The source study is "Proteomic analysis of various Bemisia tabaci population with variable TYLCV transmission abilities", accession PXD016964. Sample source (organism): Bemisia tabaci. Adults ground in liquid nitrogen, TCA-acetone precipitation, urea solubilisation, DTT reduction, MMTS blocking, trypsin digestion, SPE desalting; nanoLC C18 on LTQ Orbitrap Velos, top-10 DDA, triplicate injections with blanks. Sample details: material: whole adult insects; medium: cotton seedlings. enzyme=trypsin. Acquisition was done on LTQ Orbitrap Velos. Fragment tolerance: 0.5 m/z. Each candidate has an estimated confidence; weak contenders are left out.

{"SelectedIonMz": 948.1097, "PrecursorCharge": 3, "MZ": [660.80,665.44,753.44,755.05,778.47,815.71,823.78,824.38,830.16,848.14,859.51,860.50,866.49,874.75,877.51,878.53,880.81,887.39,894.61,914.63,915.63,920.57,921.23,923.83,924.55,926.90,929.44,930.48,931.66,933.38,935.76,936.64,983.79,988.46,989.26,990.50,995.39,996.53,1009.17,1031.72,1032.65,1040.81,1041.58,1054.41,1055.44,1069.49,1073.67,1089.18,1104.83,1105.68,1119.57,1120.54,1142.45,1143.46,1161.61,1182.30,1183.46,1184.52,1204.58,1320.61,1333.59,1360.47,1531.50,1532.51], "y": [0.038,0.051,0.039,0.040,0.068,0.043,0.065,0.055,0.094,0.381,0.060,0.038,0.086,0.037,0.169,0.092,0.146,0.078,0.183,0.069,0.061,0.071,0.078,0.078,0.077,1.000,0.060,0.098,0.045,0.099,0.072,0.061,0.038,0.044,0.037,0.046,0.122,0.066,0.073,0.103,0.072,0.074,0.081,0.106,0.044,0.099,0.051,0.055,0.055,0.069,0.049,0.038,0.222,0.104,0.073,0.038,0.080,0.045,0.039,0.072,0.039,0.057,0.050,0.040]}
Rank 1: TTSDDLKNSLEEGMHEIYLTEIM[Oxidation]R isolated at M+1
How sure: 75%
Lower-ranked matches: TTSDDLKN[Deamidated]SLEEGMHEIYLTEIM[Oxidation]R (10%)
The extra dalton could be deamidation or an isotope peak.
Protein match: 4Fe-4S ferredoxin-type domain-containing protein (BEMITA_LOCUS7924, A0A9P0AEI8)
Taxon: Bemisia tabaci
Identified fragments (top candidate): y5 665.44, y12 2+ 755.05, y6 778.47, b15 2+ 830.16, y22 3+ 880.81, b16 2+ 894.61, y8 1054.41, y8 M+1 1055.44, b19 2+ 1089.18, y19 2+ 1161.61, y9 1183.46, y9 M+1 1184.52, b11 1204.58, y10 1320.61, b12 1333.59